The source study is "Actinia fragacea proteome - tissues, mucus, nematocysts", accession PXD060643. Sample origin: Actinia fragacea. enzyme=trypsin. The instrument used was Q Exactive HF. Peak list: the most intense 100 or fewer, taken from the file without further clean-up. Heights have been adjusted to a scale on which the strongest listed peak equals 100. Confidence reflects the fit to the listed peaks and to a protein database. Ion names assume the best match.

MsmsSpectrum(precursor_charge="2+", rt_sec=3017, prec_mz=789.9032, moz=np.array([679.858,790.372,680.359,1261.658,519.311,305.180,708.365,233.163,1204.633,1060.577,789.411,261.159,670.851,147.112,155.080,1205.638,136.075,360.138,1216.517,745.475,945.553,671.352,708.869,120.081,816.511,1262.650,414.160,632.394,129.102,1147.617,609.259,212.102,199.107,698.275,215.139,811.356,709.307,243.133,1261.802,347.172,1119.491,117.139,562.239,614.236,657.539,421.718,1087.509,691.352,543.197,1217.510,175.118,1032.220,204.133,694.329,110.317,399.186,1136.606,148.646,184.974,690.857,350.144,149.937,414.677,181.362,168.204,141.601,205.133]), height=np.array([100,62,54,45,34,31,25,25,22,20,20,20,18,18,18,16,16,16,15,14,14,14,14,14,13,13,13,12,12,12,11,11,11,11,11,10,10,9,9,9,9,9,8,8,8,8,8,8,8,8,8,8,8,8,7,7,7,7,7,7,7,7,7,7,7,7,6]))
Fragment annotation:
y1 +K: 147.112
y3 +GT: 305.180
y5 +TL: 519.311
y6 +I: 632.394
y7 +L: 745.475
y8 +A: 816.511
y9 +E: 945.553
y10 +D: 1060.577
y11 +S: 1147.617
y12 +G: 1204.633
y13 +G: 1261.658
y14²⁺ +P: 679.858
y15²⁺ +G: 708.365
y1-H2O: 129.102
y14-H2O²⁺: 670.851
internal GP: 155.080
internal GPG: 212.102
internal IT: 215.139
internal PGGSD: 414.160
internal PGGSDE: 543.197
imm Y: 136.075
y14-H2O²⁺ iso1: 671.352
y14²⁺ iso1: 680.359
y15²⁺ iso1: 708.869
y12 iso1: 1205.638
y13 iso1: 1262.650
Best hit: YGPGGSDEALITLGTK [high]
PTMs: none
Chemical formula: C69H111N17O25
Precursor mass error: -1.2 ppm
Intensity explained: 56%
Protein: Peptidyl-glycine alpha-amidating monooxygenase B-like isoform X1 (LOC116290559, A0A6P8HEP5)
Location: 493-508
Stretches of unproven order: T12-L13, G14-T15